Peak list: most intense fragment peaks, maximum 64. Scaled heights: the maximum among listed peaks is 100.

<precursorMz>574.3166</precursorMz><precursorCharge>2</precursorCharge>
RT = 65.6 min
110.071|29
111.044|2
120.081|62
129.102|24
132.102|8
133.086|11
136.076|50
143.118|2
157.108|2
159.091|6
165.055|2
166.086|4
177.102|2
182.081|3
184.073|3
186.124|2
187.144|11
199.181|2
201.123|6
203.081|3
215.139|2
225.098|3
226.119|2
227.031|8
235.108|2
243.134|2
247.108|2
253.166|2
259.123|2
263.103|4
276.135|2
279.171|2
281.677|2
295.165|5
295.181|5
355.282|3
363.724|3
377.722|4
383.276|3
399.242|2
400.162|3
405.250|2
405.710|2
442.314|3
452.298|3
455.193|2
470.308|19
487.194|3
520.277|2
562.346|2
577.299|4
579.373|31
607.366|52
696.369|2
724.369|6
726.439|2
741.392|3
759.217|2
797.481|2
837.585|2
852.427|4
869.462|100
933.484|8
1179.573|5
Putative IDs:
- RIISHFDIF - 0.99
Mods: none; Formula: C55H82N14O13; Monoisotopic mass: 1146.6186 Da; Matched intensity: 61%; Protein match: Phosphatidylserine synthase 1 (PTDSS1, P48651); Residues: 160-168; Order taken from the database: R1-I3
Identified fragments:
110.071|29 H immonium
111.044|2 none
120.081|62 F immonium
129.102|24 none
132.102|8 none
133.086|11 none
136.076|50 none
143.118|2 none
157.108|2 none
159.091|6 none
165.055|2 none
166.086|4 y1
177.102|2 none
182.081|3 none
184.073|3 none
186.124|2 none
187.144|11 none
199.181|2 none
201.123|6 IS internal
203.081|3 none
215.139|2 none
225.098|3 SH internal
226.119|2 none
227.031|8 none
235.108|2 FD-CO internal
243.134|2 none
247.108|2 none
253.166|2 b2-NH3
259.123|2 none
263.103|4 FD internal
276.135|2 none
279.171|2 y2
281.677|2 none
295.165|5 none
295.181|5 b5-H2O++
355.282|3 a3
363.724|3 none
377.722|4 b6++
383.276|3 b3
399.242|2 none
400.162|3 HFD internal
405.250|2 none
405.710|2 none
442.314|3 a4
452.298|3 b4-H2O
455.193|2 none
470.308|19 b4
487.194|3 SHFD internal
520.277|2 none
562.346|2 none
577.299|4 none
579.373|31 a5
607.366|52 b5
696.369|2 none
724.369|6 none
726.439|2 none
741.392|3 none
759.217|2 none
797.481|2 none
837.585|2 none
852.427|4 none
869.462|100 b7
933.484|8 none
1179.573|5 none
Likely interfering peptide: KLYDGFQYL/2 at m/z 573.79, with y1 132.102, y2 295.165, b3 405.250, b4 520.277, b5 577.299, b6 724.369, b7 852.427

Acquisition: The sample was prepared from Homo sapiens. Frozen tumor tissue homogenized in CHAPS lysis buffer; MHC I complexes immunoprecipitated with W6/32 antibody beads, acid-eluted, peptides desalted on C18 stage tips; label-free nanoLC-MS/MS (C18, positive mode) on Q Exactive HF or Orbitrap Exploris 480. Protease treatment was omitted before the peptides were measured.